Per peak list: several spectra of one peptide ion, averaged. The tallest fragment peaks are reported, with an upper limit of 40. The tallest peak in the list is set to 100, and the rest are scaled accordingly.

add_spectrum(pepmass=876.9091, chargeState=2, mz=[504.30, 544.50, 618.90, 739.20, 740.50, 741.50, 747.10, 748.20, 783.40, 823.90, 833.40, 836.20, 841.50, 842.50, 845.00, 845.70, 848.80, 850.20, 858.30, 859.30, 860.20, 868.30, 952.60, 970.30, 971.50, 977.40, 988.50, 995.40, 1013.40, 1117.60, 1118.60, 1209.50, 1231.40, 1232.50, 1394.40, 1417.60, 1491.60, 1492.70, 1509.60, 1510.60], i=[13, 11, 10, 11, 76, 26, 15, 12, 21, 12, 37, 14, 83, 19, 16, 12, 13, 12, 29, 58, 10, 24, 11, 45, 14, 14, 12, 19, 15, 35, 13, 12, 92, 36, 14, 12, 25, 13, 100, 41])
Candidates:
1) STM[+15.9949]SVNFETPVNADPK	near certain
Formula: C74H117N19O28S | Intensity explained: 70% | Bonds covered: 10 of 15 | Organism: Schizosaccharomyces pombe | Residues whose order the peaks leave open: T2-M3, S4-V5, P10-V11, N12-A13, P15-K16
Fragment assignments: b5-H2O at 504.30 | y5 at 544.50 | y7 at 740.50 | y7 iso1 at 741.50 | b7 at 783.40 | y15 2+ at 833.40 | y8 at 841.50 | y8 iso1 at 842.50 | y9 at 970.30 | b9-H2O at 995.40 | b9 at 1013.40 | y10 at 1117.60 | y10 iso1 at 1118.60 | b11 at 1209.50 | y11 at 1231.40 | y11 iso1 at 1232.50 | b13 at 1394.40 | y13 at 1417.60 | b14-H2O at 1491.60 | b14 at 1509.60 | b14 iso1 at 1510.60

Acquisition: Species of origin: Schizosaccharomyces pombe. Fragmentation = CID. Fragments were measured at unit resolution, so match them within 0.5 m/z.